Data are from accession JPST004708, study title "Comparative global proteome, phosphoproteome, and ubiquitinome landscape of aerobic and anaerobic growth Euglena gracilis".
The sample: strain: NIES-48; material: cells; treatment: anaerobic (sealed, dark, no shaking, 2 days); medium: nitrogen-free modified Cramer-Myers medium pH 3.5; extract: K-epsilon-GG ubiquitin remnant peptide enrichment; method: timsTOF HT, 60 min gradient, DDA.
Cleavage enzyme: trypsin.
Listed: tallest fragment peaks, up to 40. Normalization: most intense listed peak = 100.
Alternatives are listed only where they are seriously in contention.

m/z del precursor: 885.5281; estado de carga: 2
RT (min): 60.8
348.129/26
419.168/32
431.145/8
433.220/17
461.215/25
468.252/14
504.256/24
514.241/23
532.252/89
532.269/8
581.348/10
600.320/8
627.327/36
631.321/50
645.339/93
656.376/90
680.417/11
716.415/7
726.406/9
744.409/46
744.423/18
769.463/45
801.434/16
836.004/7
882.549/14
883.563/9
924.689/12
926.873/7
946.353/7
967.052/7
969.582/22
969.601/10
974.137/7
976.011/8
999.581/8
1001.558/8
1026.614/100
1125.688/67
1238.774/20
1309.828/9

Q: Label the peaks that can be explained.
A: b5 532.269, b6-H2O 627.327, b6 645.339, y6 656.376, b7-CH4SO 680.417, b7-H2O 726.406, b7 744.423, y7 769.463, b8 801.434, y8 882.549, y8 iso1 883.563, y9 969.601, b10 1001.558, y10 1026.614, y11 1125.688, y12 1238.774, y13 1309.828

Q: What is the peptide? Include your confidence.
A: LSM[Oxidation]LAIVGSILPELLGK
Certainty: 99%

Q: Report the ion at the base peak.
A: Assignment for m/z 1026.614: y10, i.e. the last 10 residues (GSILPELLGK), charge 1+.

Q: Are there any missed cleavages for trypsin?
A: No, none.

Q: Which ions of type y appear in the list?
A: y6, y7, y8, y9, y10, y11, y12 and y13.

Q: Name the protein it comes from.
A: Chloroplast light-harvesting complex I protein (Lhca5, A8HPC6), residues 801 to 817.